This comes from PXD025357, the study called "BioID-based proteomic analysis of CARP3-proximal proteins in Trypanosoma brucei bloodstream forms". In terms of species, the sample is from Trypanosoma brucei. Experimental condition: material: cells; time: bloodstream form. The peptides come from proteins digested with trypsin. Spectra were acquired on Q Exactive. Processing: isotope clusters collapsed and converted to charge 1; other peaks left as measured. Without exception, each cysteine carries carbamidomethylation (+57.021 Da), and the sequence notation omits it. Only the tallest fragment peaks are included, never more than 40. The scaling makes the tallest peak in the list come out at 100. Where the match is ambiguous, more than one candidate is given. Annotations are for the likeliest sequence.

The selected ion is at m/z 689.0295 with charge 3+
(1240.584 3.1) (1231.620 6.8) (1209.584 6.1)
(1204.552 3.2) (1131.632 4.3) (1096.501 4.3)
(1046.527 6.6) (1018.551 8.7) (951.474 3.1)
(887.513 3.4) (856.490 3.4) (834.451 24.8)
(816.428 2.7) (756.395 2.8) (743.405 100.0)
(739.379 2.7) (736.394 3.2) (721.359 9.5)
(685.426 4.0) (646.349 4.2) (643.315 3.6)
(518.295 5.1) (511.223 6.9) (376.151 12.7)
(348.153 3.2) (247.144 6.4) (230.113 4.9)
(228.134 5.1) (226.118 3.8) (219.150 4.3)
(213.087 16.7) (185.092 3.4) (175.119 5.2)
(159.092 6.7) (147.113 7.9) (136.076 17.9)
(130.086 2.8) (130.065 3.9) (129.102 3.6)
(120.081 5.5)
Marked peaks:
175.119	y1
518.295	y4
646.349	y5
743.405	y6
856.490	y7
1231.620	y10
511.223	b6
721.359	b8
834.451	b9
1046.527	b11
1209.584	b12
816.428	b9-18
185.092	SP internal
213.087	PD internal
226.118	PQ internal
230.113	AAS internal
376.151	PDY internal
136.076	Y immonium
Peptide: GAASHSPLLPDYIPQLTER (99%)
Mods: none; Molecular formula: C92H145N25O29; Monoisotopic mass: 2064.0640 Da; Precursor error: +1.3 ppm; Share of listed intensity explained: 72%; Backbone bonds with an ion: 9 of 18; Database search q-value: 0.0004; Taxon: Trypanosoma brucei; Order not fixed by the main ion series: G1-S6, P7-L8, P10-D11, L16-E18